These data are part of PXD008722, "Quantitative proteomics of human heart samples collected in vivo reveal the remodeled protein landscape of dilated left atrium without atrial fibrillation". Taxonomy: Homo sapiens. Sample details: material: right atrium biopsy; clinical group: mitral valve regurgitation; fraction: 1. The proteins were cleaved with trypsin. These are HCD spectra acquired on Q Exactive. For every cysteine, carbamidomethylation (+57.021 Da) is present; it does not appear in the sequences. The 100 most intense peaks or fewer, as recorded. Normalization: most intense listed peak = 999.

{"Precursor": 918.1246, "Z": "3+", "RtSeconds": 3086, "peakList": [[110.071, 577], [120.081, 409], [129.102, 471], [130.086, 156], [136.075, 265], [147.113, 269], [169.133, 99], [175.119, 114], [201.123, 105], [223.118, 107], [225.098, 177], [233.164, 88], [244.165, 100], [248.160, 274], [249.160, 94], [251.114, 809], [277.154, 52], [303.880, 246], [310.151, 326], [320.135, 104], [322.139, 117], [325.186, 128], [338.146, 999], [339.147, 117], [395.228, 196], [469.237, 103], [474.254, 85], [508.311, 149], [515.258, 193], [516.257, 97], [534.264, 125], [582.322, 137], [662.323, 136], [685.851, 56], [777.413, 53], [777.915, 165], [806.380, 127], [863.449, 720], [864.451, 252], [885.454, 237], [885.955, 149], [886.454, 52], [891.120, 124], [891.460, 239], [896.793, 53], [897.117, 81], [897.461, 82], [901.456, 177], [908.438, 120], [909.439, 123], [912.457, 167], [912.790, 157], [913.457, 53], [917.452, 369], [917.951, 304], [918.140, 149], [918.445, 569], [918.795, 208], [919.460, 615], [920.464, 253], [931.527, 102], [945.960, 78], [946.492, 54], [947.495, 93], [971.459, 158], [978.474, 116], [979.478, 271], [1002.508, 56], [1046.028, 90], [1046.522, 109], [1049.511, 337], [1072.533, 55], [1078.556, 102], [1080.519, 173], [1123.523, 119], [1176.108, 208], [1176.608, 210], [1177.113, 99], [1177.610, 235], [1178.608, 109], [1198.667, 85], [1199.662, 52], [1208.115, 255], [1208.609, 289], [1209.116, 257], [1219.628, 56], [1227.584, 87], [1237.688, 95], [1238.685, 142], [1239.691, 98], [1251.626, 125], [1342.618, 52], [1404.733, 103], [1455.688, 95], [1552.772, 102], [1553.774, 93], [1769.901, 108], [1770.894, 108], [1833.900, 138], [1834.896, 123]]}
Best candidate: [Acetyl]-AHSPVQSGLPGM[Oxidation]QNLKADPEELFTK (99%)
Mods: acetylation on the N-terminus and oxidation on M12; Intensity explained: 58%; Bond coverage: 16 of 24; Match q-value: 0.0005; Species: Homo sapiens; Observed mass: 2751.352 Da
Ions assigned: 147.113 [y1]; 248.160 [y2]; 395.228 [y3]; 508.311 [y4]; 863.449 [y7]; 978.474 [y8]; 1049.511 [y9]; 1177.610 [y10]; 1404.733 [y12]; 1833.900 [y16]; 1002.508 [y18 2+]; 1046.028 [y19 2+]; 1208.115 [y22 2+]; 1251.626 [y23 2+]; 251.114 [b2]; 338.146 [b3]; 534.264 [b5]; 662.323 [b6]; 806.380 [b8]; 129.102 [y1-H2O]; 130.086 [y1-NH3]; 1769.901 [y16-CH4SO]; 908.438 [y16-H2O 2+]; 1176.108 [y22-CH4SO 2+]; 1219.628 [y23-CH4SO 2+]; 320.135 [b3-H2O]; 901.456 [b9-H2O]; 223.118 [a2]; 310.151 [a3]; 896.793 [precursor-CH4SO 3+]; 912.457 [precursor-NH3 3+]; 225.098 [internal-HS]; 325.186 [internal-PVQ]; 469.237 [internal-PVQSG]; 582.322 [internal-PVQSGL]; 110.071 [immonium H]; 120.081 [immonium F]; 339.147 [b3 isotope]; 864.451 [y7 isotope]; 912.790 [precursor-NH3 3+ isotope]; 1046.522 [y19 2+ isotope]; 1176.608 [y22-CH4SO 2+ isotope]; 1177.113 [y22-CH4SO 2+ 2nd isotope]; 1178.608 [y10 isotope]; 1208.609 [y22 2+ isotope]; 1209.116 [y22 2+ 2nd isotope]; 1770.894 [y16-CH4SO isotope]; 1834.896 [y16 isotope]